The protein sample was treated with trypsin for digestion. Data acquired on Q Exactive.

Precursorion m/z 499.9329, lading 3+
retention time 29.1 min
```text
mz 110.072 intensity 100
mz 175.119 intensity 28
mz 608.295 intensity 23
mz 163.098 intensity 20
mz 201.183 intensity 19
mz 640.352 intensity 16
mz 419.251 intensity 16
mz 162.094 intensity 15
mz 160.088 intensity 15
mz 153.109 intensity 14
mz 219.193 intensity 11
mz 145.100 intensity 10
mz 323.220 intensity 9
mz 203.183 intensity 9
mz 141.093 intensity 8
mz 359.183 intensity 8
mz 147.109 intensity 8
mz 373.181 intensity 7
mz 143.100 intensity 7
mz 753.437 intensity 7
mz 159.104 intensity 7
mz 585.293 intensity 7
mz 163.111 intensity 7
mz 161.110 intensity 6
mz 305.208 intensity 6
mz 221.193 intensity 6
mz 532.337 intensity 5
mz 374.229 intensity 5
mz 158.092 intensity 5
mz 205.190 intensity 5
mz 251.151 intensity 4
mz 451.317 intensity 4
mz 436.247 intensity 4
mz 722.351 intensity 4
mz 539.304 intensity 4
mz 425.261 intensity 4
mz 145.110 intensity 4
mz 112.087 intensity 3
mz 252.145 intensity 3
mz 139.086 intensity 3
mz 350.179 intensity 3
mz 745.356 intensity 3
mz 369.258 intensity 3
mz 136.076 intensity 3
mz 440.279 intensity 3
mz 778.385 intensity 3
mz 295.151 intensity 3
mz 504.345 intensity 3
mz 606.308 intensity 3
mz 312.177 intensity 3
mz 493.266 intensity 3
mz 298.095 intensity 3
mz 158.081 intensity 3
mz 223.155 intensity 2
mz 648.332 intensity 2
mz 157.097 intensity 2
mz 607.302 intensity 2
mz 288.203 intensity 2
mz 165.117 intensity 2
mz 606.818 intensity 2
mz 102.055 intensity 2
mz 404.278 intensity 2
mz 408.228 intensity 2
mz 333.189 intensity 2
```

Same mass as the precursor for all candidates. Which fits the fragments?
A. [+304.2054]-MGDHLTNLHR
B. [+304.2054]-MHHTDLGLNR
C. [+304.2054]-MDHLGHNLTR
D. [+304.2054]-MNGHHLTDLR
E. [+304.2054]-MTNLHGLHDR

It's A: [+304.2054]-MGDHLTNLHR. Matched ions (b and y): 11 for A, 2 for B, 3 for C, 3 for D and 2 for E.

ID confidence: 0.99
Marked peaks: 110.072 imm(H) | 112.087 imm(R-NH3) | 158.092 y1-NH3 | 175.119 y1 | 223.155 int HL-CO | 251.151 int HL | 295.151 y2-NH3 | 312.177 y2 | 373.181 b4²⁺ | 408.228 y3-NH3 | 425.261 y3 | 436.247 b1 | 493.266 b2 | 539.304 y4 | 585.293 b8-NH3²⁺ | 608.295 b3 | 640.352 y5 | 745.356 b4 | 753.437 y6